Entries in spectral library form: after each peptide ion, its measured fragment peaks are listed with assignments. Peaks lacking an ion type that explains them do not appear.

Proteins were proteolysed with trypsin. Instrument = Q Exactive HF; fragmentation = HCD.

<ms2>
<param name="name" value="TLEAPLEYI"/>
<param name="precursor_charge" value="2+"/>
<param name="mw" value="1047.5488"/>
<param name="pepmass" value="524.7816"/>
<x>86.097 132.102 136.075 183.148 187.144 211.144 215.138 295.163 340.188 344.181 415.215 512.270 625.353 736.381 754.389</x>
<relInt>61 41 100 7 32 11 11 32 27 11 7 10 8 7 6</relInt>
<assignment>"Imm-L/I" "y(1)" "Imm-Y" "PL-CO internal" "a(2)" "PL internal" "b(2)" "y(2)" "PLE internal" "b(3)" "b(4)" "b(5)" "b(6)" "b(7)-H2O" "b(7)"</assignment>
</ms2>
Match probability: 0.99

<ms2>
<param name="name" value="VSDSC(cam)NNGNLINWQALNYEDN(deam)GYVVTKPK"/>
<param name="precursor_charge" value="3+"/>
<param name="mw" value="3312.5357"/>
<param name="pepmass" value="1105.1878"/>
<x>244.165 315.147 473.306 572.378 671.440 764.363 856.432 891.516 1013.488 1070.530 1121.583 1127.063 1250.621 1269.142 1383.162 1413.694 1526.709 1527.732 1640.803</x>
<relInt>50 26 32 27 26 50 36 48 41 100 33 30 49 37 29 49 59 92 41</relInt>
<assignment>"y(2)" "WQ internal" "y(4)" "y(5)" "y(6)" "y(13)^2" "y(15)^2" "y(8)" "y(17)^2" "y(18)^2" "y(10)" "y(19)^2" "y(11)" "y(22)^2" "y(24)^2" "y(12)" "b(27)-H2O^2" "y(13)" "y(14)"</assignment>
</ms2>
Match probability: 0.95